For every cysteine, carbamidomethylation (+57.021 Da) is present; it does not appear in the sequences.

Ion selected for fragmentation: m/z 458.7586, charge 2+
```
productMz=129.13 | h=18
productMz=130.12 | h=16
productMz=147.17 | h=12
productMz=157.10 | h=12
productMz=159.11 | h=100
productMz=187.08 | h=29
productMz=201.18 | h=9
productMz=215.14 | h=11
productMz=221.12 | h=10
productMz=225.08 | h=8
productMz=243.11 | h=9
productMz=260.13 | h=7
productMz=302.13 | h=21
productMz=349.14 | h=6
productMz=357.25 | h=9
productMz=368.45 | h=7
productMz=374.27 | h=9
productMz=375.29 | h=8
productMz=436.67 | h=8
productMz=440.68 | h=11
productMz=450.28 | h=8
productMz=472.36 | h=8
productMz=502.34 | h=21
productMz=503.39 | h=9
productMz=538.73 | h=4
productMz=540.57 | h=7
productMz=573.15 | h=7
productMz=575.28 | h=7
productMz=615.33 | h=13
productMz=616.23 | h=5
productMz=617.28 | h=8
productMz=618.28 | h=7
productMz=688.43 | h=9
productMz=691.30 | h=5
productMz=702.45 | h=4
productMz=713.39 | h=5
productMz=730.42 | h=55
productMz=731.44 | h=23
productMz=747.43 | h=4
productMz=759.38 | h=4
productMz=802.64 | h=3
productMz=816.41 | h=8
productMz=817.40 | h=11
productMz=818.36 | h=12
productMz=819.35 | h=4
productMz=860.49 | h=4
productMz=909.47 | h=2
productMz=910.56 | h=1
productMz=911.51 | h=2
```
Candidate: SVDLGANIK (0.99)
Elemental formula: C39H69N11O14
Mass error: +0.1 ppm
Share of listed intensity explained: 59%
Bonds covered: 7 of 8
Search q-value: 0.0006
Fragment ions: 129.13 y1-H2O+; 147.17 y1+; 159.11 a2+; 187.08 b2+; 260.13 y2+; 302.13 b3+; 357.25 y3-NH3+; 374.27 y3+; 472.36 b5+; 502.34 y5+; 503.39 y5+ 13C; 615.33 y6+; 616.23 y6+ 13C; 713.39 y7-NH3+; 730.42 y7+; 731.44 y7+ 13C

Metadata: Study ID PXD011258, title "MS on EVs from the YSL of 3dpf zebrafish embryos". The material is from Danio rerio. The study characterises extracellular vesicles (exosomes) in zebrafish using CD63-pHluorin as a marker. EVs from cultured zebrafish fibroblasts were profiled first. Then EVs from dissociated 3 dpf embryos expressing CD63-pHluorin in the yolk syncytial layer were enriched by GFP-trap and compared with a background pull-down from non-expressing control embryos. The sample: material: extracellular vesicles. The protease here was trypsin. Instrument: LTQ Orbitrap; fragmentation: HCD. Fragment m/z values are accurate only to about 0.5.